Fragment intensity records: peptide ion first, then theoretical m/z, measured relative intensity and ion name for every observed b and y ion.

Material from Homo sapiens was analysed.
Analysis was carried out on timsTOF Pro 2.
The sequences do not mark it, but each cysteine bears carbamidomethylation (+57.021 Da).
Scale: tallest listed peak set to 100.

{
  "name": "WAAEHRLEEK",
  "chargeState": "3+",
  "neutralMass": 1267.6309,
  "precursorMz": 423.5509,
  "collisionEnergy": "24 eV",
  "mz": [258.124, 276.155, 329.161, 337.695, 405.198, 406.225, 470.746, 497.249, 506.265, 518.282, 541.783, 561.770, 595.262, 674.383, 811.442, 864.448, 940.485, 993.490, 1011.522],
  "intensity": [29, 17, 9, 20, 19, 88, 39, 29, 100, 29, 38, 35, 14, 22, 23, 11, 19, 8, 17],
  "assignment": ["b2+", "y2+", "b3+", "y5++", "y3+", "y6++", "y7++", "b8++", "y8++", "y4+", "y9++", "b9++", "b5+", "y5+", "y6+", "b7+", "y7+", "b8+", "y8+"]
}

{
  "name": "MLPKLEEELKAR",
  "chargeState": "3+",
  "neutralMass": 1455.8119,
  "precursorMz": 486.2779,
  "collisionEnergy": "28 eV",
  "mz": [374.251, 437.735, 487.335, 494.277, 558.325, 606.851, 616.378, 663.393, 712.406, 745.420, 874.463, 970.491, 987.547, 1115.642],
  "intensity": [30, 50, 64, 25, 50, 70, 41, 29, 31, 100, 64, 9, 26, 27],
  "assignment": ["y3+", "y7++", "y4+", "y8++", "y9++", "y10++", "y5+", "y11++", "b6+", "y6+", "y7+", "b8+", "y8+", "y9+"]
}

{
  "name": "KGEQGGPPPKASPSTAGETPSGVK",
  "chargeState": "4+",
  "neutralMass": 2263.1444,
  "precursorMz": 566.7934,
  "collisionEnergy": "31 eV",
  "mz": [244.147, 279.138, 303.203, 315.166, 327.664, 390.235, 443.225, 487.287, 500.246, 524.283, 557.268, 567.799, 588.335, 609.304, 616.325, 654.321, 659.841, 717.378, 751.373, 757.396, 774.394, 774.399, 838.916, 845.436, 848.426, 976.521, 1033.516, 1047.558, 1134.590],
  "intensity": [34, 47, 22, 44, 34, 50, 5, 34, 32, 42, 100, 50, 69, 35, 56, 36, 36, 26, 18, 27, 52, 59, 28, 64, 25, 28, 30, 21, 27],
  "assignment": ["y5++", "b6++", "y3+", "b3+", "b7++", "y4+", "b4+", "y5+", "b5+", "b11++", "b6+", "b12++", "y6+", "y13++", "b13++", "b7+", "b14++", "y7+", "b8+", "y16++", "b17++", "y8+", "b18++", "y9+", "b9+", "b10+", "y11+", "b11+", "b12+"]
}